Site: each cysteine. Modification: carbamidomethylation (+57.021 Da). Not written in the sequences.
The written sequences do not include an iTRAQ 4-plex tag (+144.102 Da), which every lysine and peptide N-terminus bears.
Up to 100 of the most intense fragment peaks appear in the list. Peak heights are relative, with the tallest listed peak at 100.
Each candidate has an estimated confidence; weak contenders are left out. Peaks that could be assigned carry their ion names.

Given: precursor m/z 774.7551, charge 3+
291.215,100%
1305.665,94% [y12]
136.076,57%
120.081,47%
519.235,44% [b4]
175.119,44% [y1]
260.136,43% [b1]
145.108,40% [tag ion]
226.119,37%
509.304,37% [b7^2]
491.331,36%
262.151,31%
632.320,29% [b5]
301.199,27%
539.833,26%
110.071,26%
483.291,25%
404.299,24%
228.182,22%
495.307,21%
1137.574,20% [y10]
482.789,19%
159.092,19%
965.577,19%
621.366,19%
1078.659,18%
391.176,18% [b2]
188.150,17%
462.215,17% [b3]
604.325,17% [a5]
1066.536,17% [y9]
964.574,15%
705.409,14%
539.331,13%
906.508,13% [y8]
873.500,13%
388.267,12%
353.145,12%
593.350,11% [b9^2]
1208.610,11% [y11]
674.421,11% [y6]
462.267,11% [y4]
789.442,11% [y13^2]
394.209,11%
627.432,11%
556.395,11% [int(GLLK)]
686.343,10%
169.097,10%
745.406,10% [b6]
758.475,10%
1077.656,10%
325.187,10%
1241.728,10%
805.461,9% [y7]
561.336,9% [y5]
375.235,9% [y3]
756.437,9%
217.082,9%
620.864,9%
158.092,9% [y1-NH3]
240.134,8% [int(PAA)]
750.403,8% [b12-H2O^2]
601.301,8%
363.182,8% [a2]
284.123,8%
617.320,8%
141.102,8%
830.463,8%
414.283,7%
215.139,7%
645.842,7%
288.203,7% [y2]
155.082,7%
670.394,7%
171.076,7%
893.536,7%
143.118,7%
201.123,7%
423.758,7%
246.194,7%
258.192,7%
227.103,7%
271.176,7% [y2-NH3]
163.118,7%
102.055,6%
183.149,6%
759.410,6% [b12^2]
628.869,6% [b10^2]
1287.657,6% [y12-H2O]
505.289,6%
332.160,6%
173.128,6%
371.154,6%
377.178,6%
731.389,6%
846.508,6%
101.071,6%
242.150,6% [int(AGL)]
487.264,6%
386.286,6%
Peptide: DMAGLLKPAACTMLVSSLR
Match confidence: firm
Modifications: only the fixed ones
Molecular formula: C94[13C]6H176N26[15N]2O28S3
Mass error: -3.4 ppm
Matched intensity: 38%
Bond coverage: 18 of 18
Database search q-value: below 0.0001

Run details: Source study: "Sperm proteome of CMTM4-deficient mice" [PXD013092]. Organism of origin: Mus musculus. The sample: material: sperm; itraq mix: Cmtm4 knockout and wild type. Cleavage enzyme: trypsin. The data come from Q Exactive.